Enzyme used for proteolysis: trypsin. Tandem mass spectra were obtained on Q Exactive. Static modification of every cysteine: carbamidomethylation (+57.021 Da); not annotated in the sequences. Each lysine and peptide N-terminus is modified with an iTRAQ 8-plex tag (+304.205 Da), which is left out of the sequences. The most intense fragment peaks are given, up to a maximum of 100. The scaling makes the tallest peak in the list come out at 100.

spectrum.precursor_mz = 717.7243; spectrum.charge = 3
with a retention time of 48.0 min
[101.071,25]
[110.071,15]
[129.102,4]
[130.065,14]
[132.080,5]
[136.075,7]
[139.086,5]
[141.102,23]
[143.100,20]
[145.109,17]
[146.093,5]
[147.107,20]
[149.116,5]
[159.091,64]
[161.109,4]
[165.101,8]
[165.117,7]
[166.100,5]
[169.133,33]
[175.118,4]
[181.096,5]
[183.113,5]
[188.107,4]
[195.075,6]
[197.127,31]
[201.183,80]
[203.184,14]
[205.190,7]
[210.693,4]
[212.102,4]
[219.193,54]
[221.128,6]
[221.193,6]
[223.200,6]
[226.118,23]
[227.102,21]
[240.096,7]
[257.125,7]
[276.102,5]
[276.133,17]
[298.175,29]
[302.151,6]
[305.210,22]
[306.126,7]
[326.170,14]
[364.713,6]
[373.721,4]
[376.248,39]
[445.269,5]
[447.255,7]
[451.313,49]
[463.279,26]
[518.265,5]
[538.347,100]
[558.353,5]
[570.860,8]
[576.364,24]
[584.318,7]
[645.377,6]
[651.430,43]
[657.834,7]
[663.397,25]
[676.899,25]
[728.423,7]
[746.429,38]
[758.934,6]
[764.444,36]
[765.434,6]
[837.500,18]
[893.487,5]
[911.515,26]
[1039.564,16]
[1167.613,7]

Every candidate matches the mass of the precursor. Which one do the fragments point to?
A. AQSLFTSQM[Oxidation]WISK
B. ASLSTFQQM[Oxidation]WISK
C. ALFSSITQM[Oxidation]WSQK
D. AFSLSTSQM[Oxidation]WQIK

Select B (ASLSTFQQM[Oxidation]WISK).

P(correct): 0.90
Interpreted peaks: 451.313 [y(1)+]; 538.347 [y(2)+]; 651.430 [y(3)+]; 837.500 [y(4)+]; 376.248 [b(1)+]; 463.279 [b(2)+]; 576.364 [b(3)+]; 663.397 [b(4)+]; 764.444 [b(5)+]; 911.515 [b(6)+]; 1039.564 [b(7)+]; 1167.613 [b(8)+]; 445.269 [b(2)-H2O+]; 558.353 [b(3)-H2O+]; 645.377 [b(4)-H2O+]; 746.429 [b(5)-H2O+]; 893.487 [b(6)-H2O+]; 257.125 [int(QQ)]; 276.102 [int(QM[Oxidation])]; 276.133 [int(FQ)]; 101.071 [imm Q]; 159.091 [imm W]; 305.210 [tag ion]